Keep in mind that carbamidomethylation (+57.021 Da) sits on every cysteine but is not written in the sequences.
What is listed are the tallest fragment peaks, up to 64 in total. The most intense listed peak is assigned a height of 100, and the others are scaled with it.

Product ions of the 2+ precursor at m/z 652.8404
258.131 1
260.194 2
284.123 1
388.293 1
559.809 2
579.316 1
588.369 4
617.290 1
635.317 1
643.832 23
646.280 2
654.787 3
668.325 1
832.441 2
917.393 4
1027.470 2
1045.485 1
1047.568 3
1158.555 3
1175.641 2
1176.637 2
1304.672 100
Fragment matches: y2 (260.194), y3 (388.293), y10++ (559.809), y11-H2O++ (579.316), y5 (588.369), parent-H2O++ (643.832), y7 (832.441), b9 (917.393), b10-H2O (1027.470), b10 (1045.485), y9 (1047.568), b11 (1158.555), y11 (1175.641), y11 isotope (1176.637), parent (1304.672)
Best hit: EGASKDEAEKIK (confident, 99%)
Chemical formula: C54H93N15O22; Mass error: +3.3 ppm; Backbone bonds with an ion: 8 of 11; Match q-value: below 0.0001; Protein: Large ribosomal subunit protein bL12 (rplL, P0A470); Residues: 100-111; Taxon: Brucella abortus; Observed mass: 1303.666 Da; Order taken from the database: S4-K5, D6-E7, A8-E9

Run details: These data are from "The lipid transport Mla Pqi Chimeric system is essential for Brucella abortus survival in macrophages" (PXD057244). The sample material stems from Brucella abortus. The sample: material: cell lysate; extract: Strep-tag affinity pull-down of MpcA (MagStrep XT beads). Digestion was done with trypsin. Note that the instrument was timsTOF Pro.